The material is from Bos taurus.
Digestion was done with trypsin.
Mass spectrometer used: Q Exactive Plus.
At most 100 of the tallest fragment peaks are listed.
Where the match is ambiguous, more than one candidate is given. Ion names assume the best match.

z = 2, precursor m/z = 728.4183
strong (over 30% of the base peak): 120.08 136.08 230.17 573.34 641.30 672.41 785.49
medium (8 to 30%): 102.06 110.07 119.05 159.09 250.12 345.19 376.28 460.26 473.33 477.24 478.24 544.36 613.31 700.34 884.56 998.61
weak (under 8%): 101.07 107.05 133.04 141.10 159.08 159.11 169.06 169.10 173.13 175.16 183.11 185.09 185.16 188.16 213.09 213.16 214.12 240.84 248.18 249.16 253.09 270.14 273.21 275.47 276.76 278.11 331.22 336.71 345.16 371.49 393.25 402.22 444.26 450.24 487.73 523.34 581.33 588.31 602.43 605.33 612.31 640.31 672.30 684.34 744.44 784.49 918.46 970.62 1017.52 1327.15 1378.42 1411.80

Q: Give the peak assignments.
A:
ion	m/z
b1 +(+229.16)-T	331.22
b2 +E	460.26
b3 +L	573.34
b4 +V	672.41
b5 +L	785.49
b6 +V	884.56
b7 +N	998.61
immonium E	102.06
immonium Y	136.08
intact tag	230.17

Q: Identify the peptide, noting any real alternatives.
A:
1. (+229.16)-TELVLVNYIY (confident, 99%)

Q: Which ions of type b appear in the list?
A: b1, b2, b3, b4, b5, b6 and b7.